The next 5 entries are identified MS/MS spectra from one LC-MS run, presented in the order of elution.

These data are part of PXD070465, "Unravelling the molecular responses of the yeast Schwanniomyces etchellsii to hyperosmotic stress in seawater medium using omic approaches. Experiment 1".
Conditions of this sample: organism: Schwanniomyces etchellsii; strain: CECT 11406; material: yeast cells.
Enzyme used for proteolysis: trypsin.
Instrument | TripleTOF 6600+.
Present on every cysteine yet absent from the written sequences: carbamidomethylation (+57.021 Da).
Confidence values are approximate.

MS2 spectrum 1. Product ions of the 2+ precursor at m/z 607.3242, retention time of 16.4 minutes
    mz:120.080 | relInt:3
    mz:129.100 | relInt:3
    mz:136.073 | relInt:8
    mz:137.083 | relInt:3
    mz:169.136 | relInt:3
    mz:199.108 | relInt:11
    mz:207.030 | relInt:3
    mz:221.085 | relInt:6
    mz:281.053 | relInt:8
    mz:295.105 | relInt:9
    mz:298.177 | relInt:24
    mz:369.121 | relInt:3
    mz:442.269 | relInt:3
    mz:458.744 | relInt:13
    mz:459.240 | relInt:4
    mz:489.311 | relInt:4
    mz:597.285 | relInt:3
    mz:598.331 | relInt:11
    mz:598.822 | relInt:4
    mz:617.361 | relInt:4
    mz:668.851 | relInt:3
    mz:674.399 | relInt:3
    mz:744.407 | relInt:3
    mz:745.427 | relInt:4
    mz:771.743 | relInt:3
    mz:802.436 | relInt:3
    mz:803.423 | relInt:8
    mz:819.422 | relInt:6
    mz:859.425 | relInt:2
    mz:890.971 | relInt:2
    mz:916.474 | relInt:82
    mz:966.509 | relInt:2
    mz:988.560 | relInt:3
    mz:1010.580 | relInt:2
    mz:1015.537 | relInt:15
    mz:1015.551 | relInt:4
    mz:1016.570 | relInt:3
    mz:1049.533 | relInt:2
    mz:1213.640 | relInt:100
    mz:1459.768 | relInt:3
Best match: TPVPSDIEISR
Probability: 90%
PTMs: none
Backbone bonds with an ion: 4 of 10
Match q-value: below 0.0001
Ions assigned:
    mz:120.080 | relInt:3 | assignment:unassigned
    mz:129.100 | relInt:3 | assignment:unassigned
    mz:136.073 | relInt:8 | assignment:unassigned
    mz:137.083 | relInt:3 | assignment:unassigned
    mz:169.136 | relInt:3 | assignment:unassigned
    mz:199.108 | relInt:11 | assignment:b2
    mz:207.030 | relInt:3 | assignment:unassigned
    mz:221.085 | relInt:6 | assignment:unassigned
    mz:281.053 | relInt:8 | assignment:unassigned
    mz:295.105 | relInt:9 | assignment:unassigned
    mz:298.177 | relInt:24 | assignment:b3
    mz:369.121 | relInt:3 | assignment:unassigned
    mz:442.269 | relInt:3 | assignment:unassigned
    mz:458.744 | relInt:13 | assignment:y8++
    mz:459.240 | relInt:4 | assignment:unassigned
    mz:489.311 | relInt:4 | assignment:unassigned
    mz:597.285 | relInt:3 | assignment:b6
    mz:598.331 | relInt:11 | assignment:precursor-H2O++
    mz:598.822 | relInt:4 | assignment:precursor-NH3++
    mz:617.361 | relInt:4 | assignment:y5
    mz:668.851 | relInt:3 | assignment:unassigned
    mz:674.399 | relInt:3 | assignment:unassigned
    mz:744.407 | relInt:3 | assignment:unassigned
    mz:745.427 | relInt:4 | assignment:unassigned
    mz:771.743 | relInt:3 | assignment:unassigned
    mz:802.436 | relInt:3 | assignment:unassigned
    mz:803.423 | relInt:8 | assignment:unassigned
    mz:819.422 | relInt:6 | assignment:y7
    mz:859.425 | relInt:2 | assignment:unassigned
    mz:890.971 | relInt:2 | assignment:unassigned
    mz:916.474 | relInt:82 | assignment:y8
    mz:966.509 | relInt:2 | assignment:unassigned
    mz:988.560 | relInt:3 | assignment:unassigned
    mz:1010.580 | relInt:2 | assignment:unassigned
    mz:1015.537 | relInt:15 | assignment:y9
    mz:1015.551 | relInt:4 | assignment:unassigned
    mz:1016.570 | relInt:3 | assignment:unassigned
    mz:1049.533 | relInt:2 | assignment:unassigned
    mz:1213.640 | relInt:100 | assignment:precursor
    mz:1459.768 | relInt:3 | assignment:unassigned

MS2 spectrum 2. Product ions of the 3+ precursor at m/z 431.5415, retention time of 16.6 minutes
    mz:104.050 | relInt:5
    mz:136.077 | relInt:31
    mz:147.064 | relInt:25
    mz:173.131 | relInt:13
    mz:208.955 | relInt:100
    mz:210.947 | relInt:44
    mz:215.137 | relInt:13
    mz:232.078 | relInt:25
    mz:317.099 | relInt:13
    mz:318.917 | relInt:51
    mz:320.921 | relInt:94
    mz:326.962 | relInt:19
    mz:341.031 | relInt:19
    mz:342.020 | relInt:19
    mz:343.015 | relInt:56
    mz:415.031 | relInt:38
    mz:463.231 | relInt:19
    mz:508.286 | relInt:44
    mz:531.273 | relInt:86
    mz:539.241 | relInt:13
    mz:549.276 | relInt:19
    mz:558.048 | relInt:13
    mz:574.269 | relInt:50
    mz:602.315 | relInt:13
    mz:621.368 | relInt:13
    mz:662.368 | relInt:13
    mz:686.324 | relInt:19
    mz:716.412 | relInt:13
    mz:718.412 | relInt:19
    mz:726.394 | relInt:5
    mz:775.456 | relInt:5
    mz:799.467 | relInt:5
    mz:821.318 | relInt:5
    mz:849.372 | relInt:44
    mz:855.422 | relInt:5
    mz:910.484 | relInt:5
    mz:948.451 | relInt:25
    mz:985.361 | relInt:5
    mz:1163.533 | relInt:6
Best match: ACIVYTWDHK
Probability: 85%
PTMs: only the fixed ones
Backbone bonds with an ion: 3 of 9
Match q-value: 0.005
Ions assigned:
    mz:104.050 | relInt:5 | assignment:unassigned
    mz:136.077 | relInt:31 | assignment:imm Y
    mz:147.064 | relInt:25 | assignment:unassigned
    mz:173.131 | relInt:13 | assignment:unassigned
    mz:208.955 | relInt:100 | assignment:unassigned
    mz:210.947 | relInt:44 | assignment:unassigned
    mz:215.137 | relInt:13 | assignment:unassigned
    mz:232.078 | relInt:25 | assignment:b2
    mz:317.099 | relInt:13 | assignment:unassigned
    mz:318.917 | relInt:51 | assignment:unassigned
    mz:320.921 | relInt:94 | assignment:unassigned
    mz:326.962 | relInt:19 | assignment:unassigned
    mz:341.031 | relInt:19 | assignment:unassigned
    mz:342.020 | relInt:19 | assignment:unassigned
    mz:343.015 | relInt:56 | assignment:unassigned
    mz:415.031 | relInt:38 | assignment:unassigned
    mz:463.231 | relInt:19 | assignment:unassigned
    mz:508.286 | relInt:44 | assignment:unassigned
    mz:531.273 | relInt:86 | assignment:y8++
    mz:539.241 | relInt:13 | assignment:unassigned
    mz:549.276 | relInt:19 | assignment:unassigned
    mz:558.048 | relInt:13 | assignment:unassigned
    mz:574.269 | relInt:50 | assignment:unassigned
    mz:602.315 | relInt:13 | assignment:unassigned
    mz:621.368 | relInt:13 | assignment:unassigned
    mz:662.368 | relInt:13 | assignment:unassigned
    mz:686.324 | relInt:19 | assignment:y5
    mz:716.412 | relInt:13 | assignment:unassigned
    mz:718.412 | relInt:19 | assignment:unassigned
    mz:726.394 | relInt:5 | assignment:unassigned
    mz:775.456 | relInt:5 | assignment:unassigned
    mz:799.467 | relInt:5 | assignment:unassigned
    mz:821.318 | relInt:5 | assignment:unassigned
    mz:849.372 | relInt:44 | assignment:unassigned
    mz:855.422 | relInt:5 | assignment:unassigned
    mz:910.484 | relInt:5 | assignment:unassigned
    mz:948.451 | relInt:25 | assignment:y7
    mz:985.361 | relInt:5 | assignment:unassigned
    mz:1163.533 | relInt:6 | assignment:unassigned

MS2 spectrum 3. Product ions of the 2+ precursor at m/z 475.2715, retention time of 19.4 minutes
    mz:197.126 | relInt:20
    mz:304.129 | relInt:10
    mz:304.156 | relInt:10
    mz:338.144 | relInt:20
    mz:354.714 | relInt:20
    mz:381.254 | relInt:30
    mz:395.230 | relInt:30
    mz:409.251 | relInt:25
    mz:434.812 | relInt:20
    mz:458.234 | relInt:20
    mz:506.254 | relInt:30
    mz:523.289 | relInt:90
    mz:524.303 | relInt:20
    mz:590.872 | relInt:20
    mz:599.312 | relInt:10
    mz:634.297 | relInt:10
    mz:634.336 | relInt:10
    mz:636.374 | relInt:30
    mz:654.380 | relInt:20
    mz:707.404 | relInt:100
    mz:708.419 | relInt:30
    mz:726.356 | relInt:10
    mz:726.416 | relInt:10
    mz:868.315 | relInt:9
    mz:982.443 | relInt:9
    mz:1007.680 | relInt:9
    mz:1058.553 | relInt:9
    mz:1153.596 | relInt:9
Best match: ELALQTFK
Probability: 99%
PTMs: none
Backbone bonds with an ion: 4 of 7
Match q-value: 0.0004
Ions assigned:
    mz:197.126 | relInt:20 | assignment:unassigned
    mz:304.129 | relInt:10 | assignment:unassigned
    mz:304.156 | relInt:10 | assignment:unassigned
    mz:338.144 | relInt:20 | assignment:unassigned
    mz:354.714 | relInt:20 | assignment:unassigned
    mz:381.254 | relInt:30 | assignment:unassigned
    mz:395.230 | relInt:30 | assignment:y3
    mz:409.251 | relInt:25 | assignment:b4-H2O
    mz:434.812 | relInt:20 | assignment:unassigned
    mz:458.234 | relInt:20 | assignment:unassigned
    mz:506.254 | relInt:30 | assignment:y4-NH3
    mz:523.289 | relInt:90 | assignment:y4
    mz:524.303 | relInt:20 | assignment:unassigned
    mz:590.872 | relInt:20 | assignment:unassigned
    mz:599.312 | relInt:10 | assignment:unassigned
    mz:634.297 | relInt:10 | assignment:unassigned
    mz:634.336 | relInt:10 | assignment:unassigned
    mz:636.374 | relInt:30 | assignment:y5
    mz:654.380 | relInt:20 | assignment:unassigned
    mz:707.404 | relInt:100 | assignment:y6
    mz:708.419 | relInt:30 | assignment:unassigned
    mz:726.356 | relInt:10 | assignment:unassigned
    mz:726.416 | relInt:10 | assignment:unassigned
    mz:868.315 | relInt:9 | assignment:unassigned
    mz:982.443 | relInt:9 | assignment:unassigned
    mz:1007.680 | relInt:9 | assignment:unassigned
    mz:1058.553 | relInt:9 | assignment:unassigned
    mz:1153.596 | relInt:9 | assignment:unassigned

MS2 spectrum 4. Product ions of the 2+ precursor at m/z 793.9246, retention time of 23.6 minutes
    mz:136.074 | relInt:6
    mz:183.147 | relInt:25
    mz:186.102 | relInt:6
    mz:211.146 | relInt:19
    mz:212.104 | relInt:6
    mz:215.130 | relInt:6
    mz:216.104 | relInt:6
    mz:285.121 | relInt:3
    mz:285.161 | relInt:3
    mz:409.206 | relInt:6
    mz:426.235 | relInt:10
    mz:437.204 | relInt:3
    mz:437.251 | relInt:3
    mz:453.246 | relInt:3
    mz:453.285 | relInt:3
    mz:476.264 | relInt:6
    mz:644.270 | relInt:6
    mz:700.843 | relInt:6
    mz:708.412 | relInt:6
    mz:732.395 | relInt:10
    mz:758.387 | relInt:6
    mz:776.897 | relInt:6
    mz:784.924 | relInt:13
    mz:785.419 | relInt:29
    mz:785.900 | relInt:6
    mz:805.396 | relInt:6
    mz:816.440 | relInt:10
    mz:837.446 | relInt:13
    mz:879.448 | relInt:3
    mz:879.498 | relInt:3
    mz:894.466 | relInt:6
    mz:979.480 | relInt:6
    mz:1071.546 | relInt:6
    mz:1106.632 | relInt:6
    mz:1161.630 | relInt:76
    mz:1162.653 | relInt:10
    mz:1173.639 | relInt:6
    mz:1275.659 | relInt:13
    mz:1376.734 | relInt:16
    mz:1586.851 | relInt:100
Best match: PLTNPNLEGYTIVR
Probability: 90%
PTMs: none
Backbone bonds with an ion: 5 of 13
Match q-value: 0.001
Ions assigned:
    mz:136.074 | relInt:6 | assignment:imm Y
    mz:183.147 | relInt:25 | assignment:a2
    mz:186.102 | relInt:6 | assignment:unassigned
    mz:211.146 | relInt:19 | assignment:b2
    mz:212.104 | relInt:6 | assignment:int(NP)
    mz:215.130 | relInt:6 | assignment:unassigned
    mz:216.104 | relInt:6 | assignment:unassigned
    mz:285.121 | relInt:3 | assignment:unassigned
    mz:285.161 | relInt:3 | assignment:unassigned
    mz:409.206 | relInt:6 | assignment:b4-NH3
    mz:426.235 | relInt:10 | assignment:b4
    mz:437.204 | relInt:3 | assignment:unassigned
    mz:437.251 | relInt:3 | assignment:unassigned
    mz:453.246 | relInt:3 | assignment:unassigned
    mz:453.285 | relInt:3 | assignment:unassigned
    mz:476.264 | relInt:6 | assignment:unassigned
    mz:644.270 | relInt:6 | assignment:unassigned
    mz:700.843 | relInt:6 | assignment:unassigned
    mz:708.412 | relInt:6 | assignment:y6
    mz:732.395 | relInt:10 | assignment:b7-H2O
    mz:758.387 | relInt:6 | assignment:unassigned
    mz:776.897 | relInt:6 | assignment:unassigned
    mz:784.924 | relInt:13 | assignment:precursor-H2O++
    mz:785.419 | relInt:29 | assignment:precursor-NH3++
    mz:785.900 | relInt:6 | assignment:unassigned
    mz:805.396 | relInt:6 | assignment:unassigned
    mz:816.440 | relInt:10 | assignment:unassigned
    mz:837.446 | relInt:13 | assignment:y7
    mz:879.448 | relInt:3 | assignment:b8
    mz:879.498 | relInt:3 | assignment:unassigned
    mz:894.466 | relInt:6 | assignment:unassigned
    mz:979.480 | relInt:6 | assignment:unassigned
    mz:1071.546 | relInt:6 | assignment:unassigned
    mz:1106.632 | relInt:6 | assignment:unassigned
    mz:1161.630 | relInt:76 | assignment:y10
    mz:1162.653 | relInt:10 | assignment:unassigned
    mz:1173.639 | relInt:6 | assignment:unassigned
    mz:1275.659 | relInt:13 | assignment:y11
    mz:1376.734 | relInt:16 | assignment:y12
    mz:1586.851 | relInt:100 | assignment:precursor

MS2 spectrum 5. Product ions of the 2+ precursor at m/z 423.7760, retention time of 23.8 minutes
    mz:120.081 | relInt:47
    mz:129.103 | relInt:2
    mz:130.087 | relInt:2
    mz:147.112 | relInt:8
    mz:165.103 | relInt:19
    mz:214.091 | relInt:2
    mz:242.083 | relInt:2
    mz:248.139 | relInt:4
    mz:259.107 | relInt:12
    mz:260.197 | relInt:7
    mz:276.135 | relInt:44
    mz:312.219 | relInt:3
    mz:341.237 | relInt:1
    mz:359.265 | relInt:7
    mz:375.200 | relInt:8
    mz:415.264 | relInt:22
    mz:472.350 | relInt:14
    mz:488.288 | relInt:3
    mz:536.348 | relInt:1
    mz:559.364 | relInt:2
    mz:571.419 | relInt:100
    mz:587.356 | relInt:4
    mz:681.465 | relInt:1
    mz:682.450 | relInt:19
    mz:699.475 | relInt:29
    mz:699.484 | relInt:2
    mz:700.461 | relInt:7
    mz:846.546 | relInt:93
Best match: FQVLVLK
Probability: 99%
PTMs: none
Backbone bonds with an ion: 6 of 6
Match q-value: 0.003
Ions assigned:
    mz:120.081 | relInt:47 | assignment:imm F
    mz:129.103 | relInt:2 | assignment:y1-H2O
    mz:130.087 | relInt:2 | assignment:y1-NH3
    mz:147.112 | relInt:8 | assignment:y1
    mz:165.103 | relInt:19 | assignment:unassigned
    mz:214.091 | relInt:2 | assignment:unassigned
    mz:242.083 | relInt:2 | assignment:unassigned
    mz:248.139 | relInt:4 | assignment:a2
    mz:259.107 | relInt:12 | assignment:b2-NH3
    mz:260.197 | relInt:7 | assignment:y2
    mz:276.135 | relInt:44 | assignment:b2
    mz:312.219 | relInt:3 | assignment:unassigned
    mz:341.237 | relInt:1 | assignment:unassigned
    mz:359.265 | relInt:7 | assignment:y3
    mz:375.200 | relInt:8 | assignment:b3
    mz:415.264 | relInt:22 | assignment:precursor-NH3++
    mz:472.350 | relInt:14 | assignment:y4
    mz:488.288 | relInt:3 | assignment:b4
    mz:536.348 | relInt:1 | assignment:unassigned
    mz:559.364 | relInt:2 | assignment:a5
    mz:571.419 | relInt:100 | assignment:y5
    mz:587.356 | relInt:4 | assignment:b5
    mz:681.465 | relInt:1 | assignment:unassigned
    mz:682.450 | relInt:19 | assignment:y6-NH3
    mz:699.475 | relInt:29 | assignment:y6
    mz:699.484 | relInt:2 | assignment:unassigned
    mz:700.461 | relInt:7 | assignment:unassigned
    mz:846.546 | relInt:93 | assignment:precursor